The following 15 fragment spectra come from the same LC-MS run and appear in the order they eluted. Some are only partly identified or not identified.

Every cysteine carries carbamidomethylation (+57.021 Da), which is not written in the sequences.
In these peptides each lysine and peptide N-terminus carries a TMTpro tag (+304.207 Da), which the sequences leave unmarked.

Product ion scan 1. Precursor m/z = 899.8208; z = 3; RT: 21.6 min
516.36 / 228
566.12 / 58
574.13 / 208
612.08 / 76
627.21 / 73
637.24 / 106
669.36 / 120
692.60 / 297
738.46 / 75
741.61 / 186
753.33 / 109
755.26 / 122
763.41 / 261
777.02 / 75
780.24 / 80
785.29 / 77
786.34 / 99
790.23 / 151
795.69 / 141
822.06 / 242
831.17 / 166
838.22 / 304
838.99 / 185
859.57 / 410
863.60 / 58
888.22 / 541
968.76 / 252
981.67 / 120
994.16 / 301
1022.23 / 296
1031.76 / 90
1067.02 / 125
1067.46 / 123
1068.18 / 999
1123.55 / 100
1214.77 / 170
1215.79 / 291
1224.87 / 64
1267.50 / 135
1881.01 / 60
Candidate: no confident match

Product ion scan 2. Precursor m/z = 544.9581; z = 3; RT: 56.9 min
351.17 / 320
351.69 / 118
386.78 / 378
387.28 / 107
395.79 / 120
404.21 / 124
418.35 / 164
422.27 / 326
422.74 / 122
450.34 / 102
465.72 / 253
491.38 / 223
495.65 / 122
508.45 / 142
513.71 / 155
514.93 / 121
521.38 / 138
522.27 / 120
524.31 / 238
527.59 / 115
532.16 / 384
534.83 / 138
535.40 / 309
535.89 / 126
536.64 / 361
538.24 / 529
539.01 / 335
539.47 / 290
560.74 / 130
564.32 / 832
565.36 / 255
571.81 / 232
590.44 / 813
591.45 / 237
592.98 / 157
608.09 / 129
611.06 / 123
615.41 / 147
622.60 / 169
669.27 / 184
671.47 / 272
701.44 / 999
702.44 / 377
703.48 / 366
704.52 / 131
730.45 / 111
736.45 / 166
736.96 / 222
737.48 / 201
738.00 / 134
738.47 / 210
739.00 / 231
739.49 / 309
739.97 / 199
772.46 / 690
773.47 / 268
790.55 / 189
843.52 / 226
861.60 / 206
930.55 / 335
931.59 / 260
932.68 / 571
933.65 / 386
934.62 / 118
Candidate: unidentified

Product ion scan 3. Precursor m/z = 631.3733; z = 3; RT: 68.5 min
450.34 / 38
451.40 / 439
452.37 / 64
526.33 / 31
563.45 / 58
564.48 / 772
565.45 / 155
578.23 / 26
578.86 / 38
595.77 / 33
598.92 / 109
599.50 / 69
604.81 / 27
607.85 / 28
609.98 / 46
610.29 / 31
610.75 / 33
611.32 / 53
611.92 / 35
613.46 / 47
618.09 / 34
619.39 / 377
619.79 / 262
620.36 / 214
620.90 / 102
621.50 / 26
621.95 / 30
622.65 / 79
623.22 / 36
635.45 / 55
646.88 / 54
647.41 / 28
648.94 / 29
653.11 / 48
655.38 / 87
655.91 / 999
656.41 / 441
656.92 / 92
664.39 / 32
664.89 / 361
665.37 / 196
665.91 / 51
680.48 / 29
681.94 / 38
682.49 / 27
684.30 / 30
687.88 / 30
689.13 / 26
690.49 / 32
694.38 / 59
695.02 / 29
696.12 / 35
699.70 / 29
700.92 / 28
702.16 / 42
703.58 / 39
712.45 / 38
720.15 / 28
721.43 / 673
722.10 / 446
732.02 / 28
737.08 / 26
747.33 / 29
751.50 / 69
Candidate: unassigned

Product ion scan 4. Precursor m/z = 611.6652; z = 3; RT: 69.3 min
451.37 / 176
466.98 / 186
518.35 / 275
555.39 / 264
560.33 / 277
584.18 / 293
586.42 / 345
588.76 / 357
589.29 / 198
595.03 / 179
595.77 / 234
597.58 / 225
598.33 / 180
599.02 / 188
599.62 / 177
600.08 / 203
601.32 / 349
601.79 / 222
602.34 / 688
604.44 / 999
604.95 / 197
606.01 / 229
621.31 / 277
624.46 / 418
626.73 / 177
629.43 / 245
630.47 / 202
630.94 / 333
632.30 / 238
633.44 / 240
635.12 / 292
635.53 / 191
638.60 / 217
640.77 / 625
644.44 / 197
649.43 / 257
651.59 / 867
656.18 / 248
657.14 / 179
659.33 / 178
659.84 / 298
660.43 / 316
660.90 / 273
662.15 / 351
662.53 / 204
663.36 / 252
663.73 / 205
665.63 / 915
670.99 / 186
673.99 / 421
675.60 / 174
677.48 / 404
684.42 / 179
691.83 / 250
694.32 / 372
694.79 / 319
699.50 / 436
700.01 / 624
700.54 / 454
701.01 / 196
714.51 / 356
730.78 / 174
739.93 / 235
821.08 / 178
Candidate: no confident match

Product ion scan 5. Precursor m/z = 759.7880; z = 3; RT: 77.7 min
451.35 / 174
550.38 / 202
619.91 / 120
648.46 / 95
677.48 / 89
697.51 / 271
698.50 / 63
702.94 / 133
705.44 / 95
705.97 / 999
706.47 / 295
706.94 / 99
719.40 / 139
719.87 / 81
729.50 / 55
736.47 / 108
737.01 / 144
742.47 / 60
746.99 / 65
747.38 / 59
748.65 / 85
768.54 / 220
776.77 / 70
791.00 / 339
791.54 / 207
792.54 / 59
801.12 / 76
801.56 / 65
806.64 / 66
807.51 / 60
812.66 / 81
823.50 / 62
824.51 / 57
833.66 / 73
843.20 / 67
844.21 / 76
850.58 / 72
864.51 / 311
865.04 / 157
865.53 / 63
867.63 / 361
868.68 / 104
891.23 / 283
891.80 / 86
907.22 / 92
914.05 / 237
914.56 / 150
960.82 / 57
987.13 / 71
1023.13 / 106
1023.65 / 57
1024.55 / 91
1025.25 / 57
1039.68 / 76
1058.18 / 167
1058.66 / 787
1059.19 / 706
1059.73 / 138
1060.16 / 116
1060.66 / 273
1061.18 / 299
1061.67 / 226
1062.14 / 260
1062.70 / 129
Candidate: CLVEKGDVAFVK
Match confidence: 99%
Identified fragments:
y1: 451.35
y2: 550.38
y3: 697.51
y4: 768.54
y5: 867.63
y7: 1039.68
y8++: 736.47
y9++: 801.12
y11++: 907.22
b3: 677.48
b5++: 619.91
b6++: 648.46
b7++: 705.97
b9++: 791.00
b10++: 864.51
b11++: 914.05
y3 M+1: 698.50
y5 M+1: 868.68

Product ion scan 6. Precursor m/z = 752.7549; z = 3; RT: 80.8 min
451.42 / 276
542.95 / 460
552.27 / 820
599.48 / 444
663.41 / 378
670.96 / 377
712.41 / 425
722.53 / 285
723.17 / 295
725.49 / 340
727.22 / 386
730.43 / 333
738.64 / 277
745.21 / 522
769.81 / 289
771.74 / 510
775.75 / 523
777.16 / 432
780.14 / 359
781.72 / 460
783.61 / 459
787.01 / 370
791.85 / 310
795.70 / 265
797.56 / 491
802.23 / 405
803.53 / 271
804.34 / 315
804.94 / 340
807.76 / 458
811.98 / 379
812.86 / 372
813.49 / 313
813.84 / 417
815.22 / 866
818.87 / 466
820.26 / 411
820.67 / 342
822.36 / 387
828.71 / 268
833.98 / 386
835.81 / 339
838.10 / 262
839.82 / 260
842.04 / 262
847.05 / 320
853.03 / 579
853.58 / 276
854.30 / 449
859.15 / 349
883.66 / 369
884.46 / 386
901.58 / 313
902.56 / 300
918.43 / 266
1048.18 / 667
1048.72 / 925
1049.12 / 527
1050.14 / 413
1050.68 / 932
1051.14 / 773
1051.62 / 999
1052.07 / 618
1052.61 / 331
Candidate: KALYLQYTDETFR
Match confidence: 90%
Identified fragments:
y4: 552.27
b6++: 663.41
b7++: 745.21
b8++: 795.70
b9++: 853.03

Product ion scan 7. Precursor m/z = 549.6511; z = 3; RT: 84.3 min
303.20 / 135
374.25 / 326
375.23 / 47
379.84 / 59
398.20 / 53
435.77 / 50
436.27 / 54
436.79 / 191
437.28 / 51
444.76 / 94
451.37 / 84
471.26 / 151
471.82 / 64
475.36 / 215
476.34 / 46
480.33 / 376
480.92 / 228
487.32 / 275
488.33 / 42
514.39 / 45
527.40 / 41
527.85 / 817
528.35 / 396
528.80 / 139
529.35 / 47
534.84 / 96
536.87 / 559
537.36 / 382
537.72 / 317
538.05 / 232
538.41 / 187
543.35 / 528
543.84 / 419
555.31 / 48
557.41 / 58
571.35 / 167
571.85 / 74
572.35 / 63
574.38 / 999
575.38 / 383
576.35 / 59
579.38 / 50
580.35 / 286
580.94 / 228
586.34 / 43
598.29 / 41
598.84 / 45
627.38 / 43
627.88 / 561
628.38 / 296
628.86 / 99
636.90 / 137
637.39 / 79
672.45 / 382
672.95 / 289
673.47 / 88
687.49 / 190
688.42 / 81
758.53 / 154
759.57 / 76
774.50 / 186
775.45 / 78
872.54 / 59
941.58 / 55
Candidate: RQVAEQGTAARR
Match confidence: 20%
Other possibilities: GLVPSDLTSLGQR - 10%
Identified fragments, assuming the first:
y5: 574.38
y9++: 480.33
b7++: 537.36
y5-NH3: 557.41
y9-H2O++: 471.26
b2-H2O: 571.35
b7-H2O++: 528.35
y8++ or b5++: 444.76
parent-H2O+++: 543.84
y5 M+1: 575.38

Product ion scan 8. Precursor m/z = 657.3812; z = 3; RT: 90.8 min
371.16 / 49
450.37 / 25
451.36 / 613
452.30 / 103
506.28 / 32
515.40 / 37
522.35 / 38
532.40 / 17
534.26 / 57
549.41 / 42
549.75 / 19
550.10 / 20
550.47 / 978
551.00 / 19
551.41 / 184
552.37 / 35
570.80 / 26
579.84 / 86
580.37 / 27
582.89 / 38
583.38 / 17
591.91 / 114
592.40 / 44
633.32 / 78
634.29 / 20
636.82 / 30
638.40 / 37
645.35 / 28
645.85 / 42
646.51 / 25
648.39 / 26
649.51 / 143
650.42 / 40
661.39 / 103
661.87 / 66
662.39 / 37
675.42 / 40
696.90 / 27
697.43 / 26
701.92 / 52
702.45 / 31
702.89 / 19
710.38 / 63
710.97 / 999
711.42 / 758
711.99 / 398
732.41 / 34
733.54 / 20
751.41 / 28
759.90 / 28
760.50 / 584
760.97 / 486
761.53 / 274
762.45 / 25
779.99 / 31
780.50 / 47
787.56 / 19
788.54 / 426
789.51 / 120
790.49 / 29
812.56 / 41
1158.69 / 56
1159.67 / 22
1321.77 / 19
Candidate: PICLPGTDYVVK
Match confidence: 90%
Identified fragments:
y1: 451.36
y2: 550.47
y3: 649.51
y4: 812.56
y8++: 591.91
y9++: 648.39
b2: 515.40
b3: 675.42
b4: 788.54
b7++: 522.35
b8: 1158.69
b8++: 579.84
b9: 1321.77
b9++: 661.39
b10++: 710.97
b11++: 760.50
y2-H2O: 532.40
b10-H2O++: 701.92
y1 M+1: 452.30
y3 M+1: 650.42
b4 M+1: 789.51
b8 M+1: 1159.67

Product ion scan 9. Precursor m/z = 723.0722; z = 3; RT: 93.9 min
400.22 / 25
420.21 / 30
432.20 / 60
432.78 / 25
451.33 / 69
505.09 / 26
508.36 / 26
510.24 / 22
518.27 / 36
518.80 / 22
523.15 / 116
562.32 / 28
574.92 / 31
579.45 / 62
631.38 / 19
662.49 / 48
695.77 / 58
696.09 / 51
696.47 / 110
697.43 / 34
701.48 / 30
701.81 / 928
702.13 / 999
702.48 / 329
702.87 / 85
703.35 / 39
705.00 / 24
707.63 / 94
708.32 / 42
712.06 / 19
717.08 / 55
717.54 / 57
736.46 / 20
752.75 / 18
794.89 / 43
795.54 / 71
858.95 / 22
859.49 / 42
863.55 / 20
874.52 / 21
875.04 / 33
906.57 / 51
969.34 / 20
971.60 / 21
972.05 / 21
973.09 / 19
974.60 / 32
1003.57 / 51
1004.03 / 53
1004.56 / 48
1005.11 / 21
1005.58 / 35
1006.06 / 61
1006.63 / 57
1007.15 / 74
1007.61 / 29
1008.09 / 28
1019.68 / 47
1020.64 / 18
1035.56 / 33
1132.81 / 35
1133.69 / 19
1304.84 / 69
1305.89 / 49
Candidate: DYLPILLGDHM(ox)QK
Match confidence: 99%
Identified fragments:
y1: 451.33
y2: 579.45
y4: 863.55
y6: 1035.56
y6++: 518.27
y7++: 574.92
y10++: 736.46
y12++: 874.52
b1: 420.21
b3: 696.47
b5: 906.57
b6: 1019.68
b7: 1132.81
b9: 1304.84
y11-H2O+++: 523.15
b3 M+1: 697.43
b6 M+1: 1020.64
b7 M+1: 1133.69
b9 M+1: 1305.89

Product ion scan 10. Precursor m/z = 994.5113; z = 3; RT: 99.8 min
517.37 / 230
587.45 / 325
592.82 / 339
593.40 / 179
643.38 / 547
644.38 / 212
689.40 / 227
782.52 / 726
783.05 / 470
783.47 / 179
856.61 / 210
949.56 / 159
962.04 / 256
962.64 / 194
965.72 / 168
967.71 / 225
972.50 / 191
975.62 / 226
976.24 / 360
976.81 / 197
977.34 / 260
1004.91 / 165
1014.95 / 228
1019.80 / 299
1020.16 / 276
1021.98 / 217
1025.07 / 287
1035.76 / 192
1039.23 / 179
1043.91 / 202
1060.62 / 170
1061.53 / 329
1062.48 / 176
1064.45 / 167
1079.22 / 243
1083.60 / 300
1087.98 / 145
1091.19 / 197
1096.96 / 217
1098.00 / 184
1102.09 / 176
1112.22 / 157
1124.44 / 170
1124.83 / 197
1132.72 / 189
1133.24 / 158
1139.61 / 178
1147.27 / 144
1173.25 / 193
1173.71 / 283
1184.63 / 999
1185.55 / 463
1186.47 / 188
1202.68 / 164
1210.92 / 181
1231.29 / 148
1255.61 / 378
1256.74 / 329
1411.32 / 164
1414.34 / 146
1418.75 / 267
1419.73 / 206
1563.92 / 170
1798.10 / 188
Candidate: unidentified

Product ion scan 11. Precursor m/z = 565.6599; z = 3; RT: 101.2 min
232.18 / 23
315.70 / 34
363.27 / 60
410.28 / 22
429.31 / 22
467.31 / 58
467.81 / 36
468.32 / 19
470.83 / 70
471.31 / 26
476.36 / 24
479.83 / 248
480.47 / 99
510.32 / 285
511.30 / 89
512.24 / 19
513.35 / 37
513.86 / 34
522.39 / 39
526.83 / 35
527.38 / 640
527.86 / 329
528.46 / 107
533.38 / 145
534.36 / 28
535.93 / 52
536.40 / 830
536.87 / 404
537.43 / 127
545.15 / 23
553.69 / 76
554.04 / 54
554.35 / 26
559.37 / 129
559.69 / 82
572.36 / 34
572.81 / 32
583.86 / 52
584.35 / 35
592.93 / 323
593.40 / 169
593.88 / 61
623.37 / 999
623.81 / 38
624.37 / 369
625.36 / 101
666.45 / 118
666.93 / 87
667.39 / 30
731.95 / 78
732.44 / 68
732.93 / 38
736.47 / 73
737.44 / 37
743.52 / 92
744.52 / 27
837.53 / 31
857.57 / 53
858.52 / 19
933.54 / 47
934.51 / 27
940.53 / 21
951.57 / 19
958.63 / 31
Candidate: no reliable match

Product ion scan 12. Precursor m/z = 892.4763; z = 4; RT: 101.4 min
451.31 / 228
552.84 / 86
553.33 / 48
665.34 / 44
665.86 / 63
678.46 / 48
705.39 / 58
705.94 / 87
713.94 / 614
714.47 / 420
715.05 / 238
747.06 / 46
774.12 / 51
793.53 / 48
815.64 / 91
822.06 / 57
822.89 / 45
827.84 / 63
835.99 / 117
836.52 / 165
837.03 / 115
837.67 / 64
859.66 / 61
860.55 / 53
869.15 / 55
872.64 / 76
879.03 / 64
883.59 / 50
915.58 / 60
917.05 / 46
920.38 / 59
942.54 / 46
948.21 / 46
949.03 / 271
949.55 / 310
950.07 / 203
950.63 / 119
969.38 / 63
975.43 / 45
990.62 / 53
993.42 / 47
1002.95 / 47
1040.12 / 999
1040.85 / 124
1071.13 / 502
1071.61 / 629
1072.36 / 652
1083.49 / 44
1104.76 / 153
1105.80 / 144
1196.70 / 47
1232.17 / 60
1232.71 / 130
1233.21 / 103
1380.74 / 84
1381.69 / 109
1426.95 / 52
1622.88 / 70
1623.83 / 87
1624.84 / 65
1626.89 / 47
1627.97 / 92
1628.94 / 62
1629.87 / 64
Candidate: ACPSHQPDISSGLELPFPPGAPTLDNIK
Match confidence: 90%
Identified fragments:
y1: 451.31
y3: 678.46
y4: 793.53
y7: 1104.76
y7++: 552.84
y9: 1232.71
y11: 1426.95
y11++: 713.94
y13++: 835.99
b15++: 949.03
b17++: 1071.13
b20++: 1196.70
b21++: 1232.17
y6-NH3: 990.62
y15-H2O++: 948.21
b10-NH3: 1380.74
a13: 1626.89

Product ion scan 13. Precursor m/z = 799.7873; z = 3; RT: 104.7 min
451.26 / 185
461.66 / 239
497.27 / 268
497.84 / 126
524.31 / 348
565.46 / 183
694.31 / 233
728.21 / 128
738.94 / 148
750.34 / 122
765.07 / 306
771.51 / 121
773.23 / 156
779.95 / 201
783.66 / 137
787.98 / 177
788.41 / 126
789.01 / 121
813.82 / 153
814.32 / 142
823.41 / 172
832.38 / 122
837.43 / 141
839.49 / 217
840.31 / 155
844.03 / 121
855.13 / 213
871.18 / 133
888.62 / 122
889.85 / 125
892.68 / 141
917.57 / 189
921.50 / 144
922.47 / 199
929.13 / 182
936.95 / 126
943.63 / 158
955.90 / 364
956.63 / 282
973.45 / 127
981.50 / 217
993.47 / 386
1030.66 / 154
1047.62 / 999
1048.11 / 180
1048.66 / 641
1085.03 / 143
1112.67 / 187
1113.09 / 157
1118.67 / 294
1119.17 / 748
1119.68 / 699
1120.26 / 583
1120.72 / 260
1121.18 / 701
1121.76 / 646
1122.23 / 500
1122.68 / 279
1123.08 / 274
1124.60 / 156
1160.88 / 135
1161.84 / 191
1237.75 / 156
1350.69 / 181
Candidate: MEEVEAMLLPETLKR
Match confidence: 98%
Identified fragments:
y6: 1047.62
y6++: 524.31
y7: 1160.88
y10++: 738.94
y14++: 981.50
b2: 565.46
b3: 694.31
b5: 922.47
b6: 993.47
b7: 1124.60
b8: 1237.75
b9: 1350.69
b12++: 839.49

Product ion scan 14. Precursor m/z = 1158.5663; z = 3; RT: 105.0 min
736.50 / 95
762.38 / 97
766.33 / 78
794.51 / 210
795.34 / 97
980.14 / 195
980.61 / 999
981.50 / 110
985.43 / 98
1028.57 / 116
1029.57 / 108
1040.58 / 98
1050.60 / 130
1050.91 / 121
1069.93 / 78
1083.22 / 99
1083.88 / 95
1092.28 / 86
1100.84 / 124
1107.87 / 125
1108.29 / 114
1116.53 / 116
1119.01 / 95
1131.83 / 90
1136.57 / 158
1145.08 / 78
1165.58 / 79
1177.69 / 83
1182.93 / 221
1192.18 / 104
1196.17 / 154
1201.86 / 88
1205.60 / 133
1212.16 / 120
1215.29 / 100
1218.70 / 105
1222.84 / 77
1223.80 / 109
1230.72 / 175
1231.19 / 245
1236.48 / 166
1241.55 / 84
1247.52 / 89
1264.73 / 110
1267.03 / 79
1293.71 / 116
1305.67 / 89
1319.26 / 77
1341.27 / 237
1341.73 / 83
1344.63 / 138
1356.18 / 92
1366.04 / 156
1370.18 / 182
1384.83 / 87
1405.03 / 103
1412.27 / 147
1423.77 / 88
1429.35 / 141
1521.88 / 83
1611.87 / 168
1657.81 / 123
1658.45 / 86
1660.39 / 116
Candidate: ESSWPQGFGQLTQLGMEQHYELGEYVR
Match confidence: 90%
Identified fragments:
y6: 736.50
y8: 1028.57
y9: 1165.58
y10: 1293.71
y25+++: 985.43
b4: 794.51
b11: 1521.88
b8-H2O: 1205.60
a4: 766.33
b19++ or b8: 1223.80
b4 M+1: 795.34

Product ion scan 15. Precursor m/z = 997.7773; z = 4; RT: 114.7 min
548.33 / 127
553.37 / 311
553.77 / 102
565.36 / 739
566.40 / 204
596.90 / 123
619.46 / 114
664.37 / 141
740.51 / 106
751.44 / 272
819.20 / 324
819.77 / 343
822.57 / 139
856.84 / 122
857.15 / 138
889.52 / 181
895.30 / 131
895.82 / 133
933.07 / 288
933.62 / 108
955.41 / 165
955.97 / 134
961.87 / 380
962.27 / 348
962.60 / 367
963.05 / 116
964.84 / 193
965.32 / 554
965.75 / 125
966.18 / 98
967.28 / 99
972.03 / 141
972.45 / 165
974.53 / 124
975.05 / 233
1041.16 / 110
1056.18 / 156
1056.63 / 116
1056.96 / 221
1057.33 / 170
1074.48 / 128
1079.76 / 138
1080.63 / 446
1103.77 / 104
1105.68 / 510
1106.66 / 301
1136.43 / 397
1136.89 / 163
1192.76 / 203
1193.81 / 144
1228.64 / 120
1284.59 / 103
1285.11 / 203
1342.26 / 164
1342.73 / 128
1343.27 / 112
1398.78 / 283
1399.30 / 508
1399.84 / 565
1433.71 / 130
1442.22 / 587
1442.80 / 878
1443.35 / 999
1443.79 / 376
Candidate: ANSYPYDFVDCSAIDKLDLSPWASVKN
Match confidence: 90%
Identified fragments:
y2: 565.36
y3: 664.37
y4: 751.44
y5: 822.57
y7: 1105.68
y7++: 553.37
y8: 1192.76
y8++: 596.90
y13++: 1041.16
b4: 740.51
b17++: 1285.11
b18++: 1342.26
b19++: 1398.78
b20++: 1442.22
y2-NH3: 548.33
y2 M+1: 566.40
y7 M+1: 1106.66
y8 M+1: 1193.81

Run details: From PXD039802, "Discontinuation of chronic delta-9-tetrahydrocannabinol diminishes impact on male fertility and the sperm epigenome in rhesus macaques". The sample comes from Macaca mulatta. Adult male rhesus macaques consumed daily THC edibles with stepwise dose increases, then stopped THC; each animal served as its own control. Seminal fluid was sampled before THC, at moderate and heavy THC doses, and after discontinuation, and compared by TMT quantitative proteomics. Sample conditions: run type: fraction series; material: seminal fluid; mixed conditions: pre-THC, moderate THC, heavy THC and post-discontinuation samples plus pooled reference. Digest: trypsin. Instrument used: Orbitrap Fusion. Low-resolution MS/MS; allow 0.5 m/z on fragment masses.